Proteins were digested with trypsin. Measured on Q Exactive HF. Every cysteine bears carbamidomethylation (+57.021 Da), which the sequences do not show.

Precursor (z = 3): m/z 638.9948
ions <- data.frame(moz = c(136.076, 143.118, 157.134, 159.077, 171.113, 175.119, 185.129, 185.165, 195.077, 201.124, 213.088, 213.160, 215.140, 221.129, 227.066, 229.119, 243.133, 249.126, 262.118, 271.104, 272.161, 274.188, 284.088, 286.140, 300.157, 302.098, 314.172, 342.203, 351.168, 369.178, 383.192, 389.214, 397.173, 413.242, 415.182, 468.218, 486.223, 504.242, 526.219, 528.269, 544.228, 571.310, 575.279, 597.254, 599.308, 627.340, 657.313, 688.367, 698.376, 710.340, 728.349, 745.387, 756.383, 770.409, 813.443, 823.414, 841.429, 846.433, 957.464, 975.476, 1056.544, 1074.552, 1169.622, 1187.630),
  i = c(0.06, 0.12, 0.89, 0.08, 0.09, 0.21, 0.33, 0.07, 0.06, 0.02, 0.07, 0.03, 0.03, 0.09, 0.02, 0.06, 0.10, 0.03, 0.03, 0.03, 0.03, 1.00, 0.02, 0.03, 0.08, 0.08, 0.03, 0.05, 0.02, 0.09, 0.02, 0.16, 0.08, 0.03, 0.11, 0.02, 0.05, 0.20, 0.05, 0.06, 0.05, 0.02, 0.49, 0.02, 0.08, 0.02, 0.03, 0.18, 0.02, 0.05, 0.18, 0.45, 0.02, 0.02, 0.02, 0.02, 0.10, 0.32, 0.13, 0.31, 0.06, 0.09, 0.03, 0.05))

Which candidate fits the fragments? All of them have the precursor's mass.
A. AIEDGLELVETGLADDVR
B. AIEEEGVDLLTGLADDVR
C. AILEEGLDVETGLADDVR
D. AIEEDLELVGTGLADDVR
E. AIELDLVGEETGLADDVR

(A)

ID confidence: 0.99
Ions assigned:
143.12  internal GL-CO
157.13  a2
159.08  internal TG
171.11  internal GL
175.12  y1
185.13  b2
185.17  internal LV-CO
201.12  internal VE-CO
213.16  internal LV
215.14  internal IE-CO
229.12  internal VE
243.13  internal IE
272.16  internal TGL
274.19  y2
284.09  internal EDG-H2O
286.14  internal DGL
300.16  internal GLE
302.10  internal EDG
314.17  b3
342.20  internal ELV
389.21  y3
413.24  internal GLEL
415.18  internal IEDG
486.22  b5
504.24  y4
571.31  a6
575.28  y5
599.31  b6
688.37  y6
710.34  b7-H2O
728.35  b7
745.39  y7
823.41  b8-H2O
841.43  b8
846.43  y8
957.46  y9-H2O
975.48  y9
1056.54  y10-H2O
1074.55  y10
1169.62  y11-H2O
1187.63  y11